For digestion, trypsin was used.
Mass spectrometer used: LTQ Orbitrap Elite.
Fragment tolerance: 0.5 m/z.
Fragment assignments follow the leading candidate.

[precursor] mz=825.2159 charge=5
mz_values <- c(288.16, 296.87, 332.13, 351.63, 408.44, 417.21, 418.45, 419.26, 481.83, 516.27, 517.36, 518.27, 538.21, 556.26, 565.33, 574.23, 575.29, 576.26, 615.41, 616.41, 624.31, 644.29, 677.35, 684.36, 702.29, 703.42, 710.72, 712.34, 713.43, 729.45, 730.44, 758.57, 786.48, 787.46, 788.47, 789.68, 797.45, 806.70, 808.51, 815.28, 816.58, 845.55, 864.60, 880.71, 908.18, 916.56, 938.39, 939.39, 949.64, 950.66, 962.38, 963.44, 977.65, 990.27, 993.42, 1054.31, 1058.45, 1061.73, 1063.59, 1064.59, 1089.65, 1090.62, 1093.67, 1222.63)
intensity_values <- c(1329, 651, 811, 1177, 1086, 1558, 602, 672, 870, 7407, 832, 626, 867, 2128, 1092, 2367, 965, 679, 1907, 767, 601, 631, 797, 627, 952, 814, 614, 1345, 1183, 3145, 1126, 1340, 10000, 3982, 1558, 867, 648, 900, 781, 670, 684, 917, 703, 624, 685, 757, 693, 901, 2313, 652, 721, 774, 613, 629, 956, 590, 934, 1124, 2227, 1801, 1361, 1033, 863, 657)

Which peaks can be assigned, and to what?
288.16 (y2 +LR), 417.21 (y3 +E), 516.27 (y4 +V), 615.41 (y5 +V), 729.45 (y6 +N), 786.48 (y7 +G), 949.64 (y8 +Y), 1063.59 (y9 +N), 1093.67 (y18++), 574.23 (b5), 702.29 (b6 +Q), 351.63 (b6++), 815.28 (b7 +L), 408.44 (b7++), 962.38 (b8 +F), 481.83 (b8++), 538.21 (b9++ +I), 332.13 (b3-H2O), 419.26 (b4-H2O), 556.26 (b5-H2O), 684.36 (b6-H2O), 1058.45 (b9-NH3 or b27+++), 517.36 (y4 isotope), 575.29 (b5 isotope), 616.41 (y5 isotope), 730.44 (y6 isotope), 787.46 (y7 isotope), 950.66 (y8 isotope), 1064.59 (y9 isotope)

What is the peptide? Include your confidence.
HPDSHQLFIGNLPHEVDKSELKDFFQNYGNVVELR (confidence 0.99)

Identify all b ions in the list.
b5, b6, b7, b8 and b9.

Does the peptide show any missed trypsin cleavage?
2 altogether: after K18 and K22.

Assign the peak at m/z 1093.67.
That's y18++ at m/z 1093.67, in other words the last 18 residues (KSELKDFFQNYGNVVELR), charge 2+.

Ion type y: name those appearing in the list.
y2, y3, y4, y5, y6, y7, y8, y9 and y18.